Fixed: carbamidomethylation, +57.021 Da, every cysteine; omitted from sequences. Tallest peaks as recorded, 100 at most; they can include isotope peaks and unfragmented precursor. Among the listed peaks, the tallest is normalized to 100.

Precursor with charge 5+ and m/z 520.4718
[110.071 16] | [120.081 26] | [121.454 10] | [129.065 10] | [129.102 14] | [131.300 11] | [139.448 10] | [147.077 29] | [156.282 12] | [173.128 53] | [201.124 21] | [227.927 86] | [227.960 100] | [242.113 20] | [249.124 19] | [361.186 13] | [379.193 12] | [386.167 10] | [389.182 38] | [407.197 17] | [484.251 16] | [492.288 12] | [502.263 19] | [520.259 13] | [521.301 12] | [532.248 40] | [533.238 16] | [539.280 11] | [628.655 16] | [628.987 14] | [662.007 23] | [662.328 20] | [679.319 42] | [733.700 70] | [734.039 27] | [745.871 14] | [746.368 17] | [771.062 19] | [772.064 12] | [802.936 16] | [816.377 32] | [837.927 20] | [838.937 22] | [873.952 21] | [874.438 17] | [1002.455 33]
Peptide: LSSLDVTHAALVNKFWHFGGNER (0.90)
Modified residues: none
Elemental formula: C118H176N34O33
Error: +3.3 ppm
Intensity explained: 32%
Bonds covered: 9 of 22
Neutral mass: 2597.323 Da
Marked peaks:
  532.248 y5
  679.319 y6
  816.377 y7
  1002.455 y8
  745.871 y12^2
  837.927 y14^2
  662.007 y17^3
  771.062 y20^3
  201.124 b2
  173.128 a2
  110.071 imm H
  120.081 imm F
  746.368 y12^2 iso1

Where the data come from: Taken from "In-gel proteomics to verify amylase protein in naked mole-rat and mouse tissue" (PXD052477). Species in the dataset: Mus musculus and Heterocephalus glaber. Sample details: extract: in-gel tryptic digest. Enzymatic digestion was performed using trypsin. The mass spectrometer used was Orbitrap Exploris 480, with HCD as the fragmentation method.